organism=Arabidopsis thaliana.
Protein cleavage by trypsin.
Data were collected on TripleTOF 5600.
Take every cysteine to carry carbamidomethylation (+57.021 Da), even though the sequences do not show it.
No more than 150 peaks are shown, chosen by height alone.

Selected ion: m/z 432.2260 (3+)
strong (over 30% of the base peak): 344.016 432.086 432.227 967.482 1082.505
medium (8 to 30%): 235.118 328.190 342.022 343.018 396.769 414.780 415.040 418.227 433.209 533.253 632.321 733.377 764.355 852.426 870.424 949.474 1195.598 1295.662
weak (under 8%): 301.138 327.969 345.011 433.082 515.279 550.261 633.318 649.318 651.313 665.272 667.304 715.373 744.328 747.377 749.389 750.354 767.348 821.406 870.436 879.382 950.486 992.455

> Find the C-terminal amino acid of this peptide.
It is lysine (K).

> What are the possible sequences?
VIDPHTVDVDGK
Confidence in the match: 0.99
Next best: nothing close

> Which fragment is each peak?
418.227 (y4), 533.253 (y5 +D), 632.321 (y6 +V), 733.377 (y7 +T), 870.436 (y8 +H), 967.482 (y9 +P), 1082.505 (y10 +D), 1195.598 (y11 +I), 328.190 (b3 +VID), 715.373 (y7-H2O), 852.426 (y8-H2O), 949.474 (y9-H2O), 432.227 (precursor+++), 235.118 (internal PH), 550.261 (internal PHTVD)

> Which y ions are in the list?
y4, y5, y6, y7, y8, y9, y10 and y11.

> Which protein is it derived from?
Glutathione reductase, chloroplastic (EMB2360, P42770), residues 210 to 221; number of other genes with the same peptide: 2.